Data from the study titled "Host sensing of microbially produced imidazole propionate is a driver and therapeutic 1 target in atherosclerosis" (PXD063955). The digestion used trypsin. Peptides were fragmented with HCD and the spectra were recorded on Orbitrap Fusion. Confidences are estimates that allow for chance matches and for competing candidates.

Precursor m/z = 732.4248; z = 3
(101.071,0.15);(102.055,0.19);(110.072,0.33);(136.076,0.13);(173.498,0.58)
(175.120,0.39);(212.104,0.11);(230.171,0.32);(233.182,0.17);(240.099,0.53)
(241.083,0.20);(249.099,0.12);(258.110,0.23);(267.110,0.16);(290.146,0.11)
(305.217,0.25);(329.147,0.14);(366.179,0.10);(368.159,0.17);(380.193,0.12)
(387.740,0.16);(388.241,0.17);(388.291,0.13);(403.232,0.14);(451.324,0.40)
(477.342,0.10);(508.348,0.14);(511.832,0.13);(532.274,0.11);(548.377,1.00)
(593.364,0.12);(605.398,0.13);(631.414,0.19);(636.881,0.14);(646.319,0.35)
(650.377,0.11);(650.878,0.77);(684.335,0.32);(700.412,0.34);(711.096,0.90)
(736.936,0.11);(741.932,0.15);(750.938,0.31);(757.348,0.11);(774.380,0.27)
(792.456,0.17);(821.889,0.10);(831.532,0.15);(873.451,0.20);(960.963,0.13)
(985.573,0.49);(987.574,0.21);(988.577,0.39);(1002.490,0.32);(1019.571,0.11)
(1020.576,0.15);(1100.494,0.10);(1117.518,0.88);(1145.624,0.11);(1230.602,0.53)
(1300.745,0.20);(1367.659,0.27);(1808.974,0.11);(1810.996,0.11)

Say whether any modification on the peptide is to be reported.
Yes, the peptide has a TMTpro tag on the N-terminus, a TMTpro tag on K2, oxidation on M9 and a TMTpro tag on K11.

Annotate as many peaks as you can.
451.324 = y1 +K[+304.2071] | 548.377 = y2 +P | 511.832 = b4 2+ | 593.364 = b5 2+ +Y | 1300.745 = b6 +D | 650.878 = b6 2+ | 700.412 = b7 2+ +V | 750.938 = b8 2+ +T | 631.414 = y3-CH4SO | 831.532 = y5-CH4SO | 741.932 = b8-H2O 2+ | 711.096 = prec-CH4SO 3+ | 102.055 = imm(E) | 136.076 = imm(Y) | 305.217 = tag ion

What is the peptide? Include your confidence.
[+304.2071]-VK[+304.2071]GEYDVTM[+15.9949]PK[+304.2071], very strong, 99%

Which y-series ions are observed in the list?
y1 and y2.

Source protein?
AHNAK nucleoprotein (Ahnak, E9Q616), residues 959 to 969.

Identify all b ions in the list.
b4, b5, b6, b7 and b8.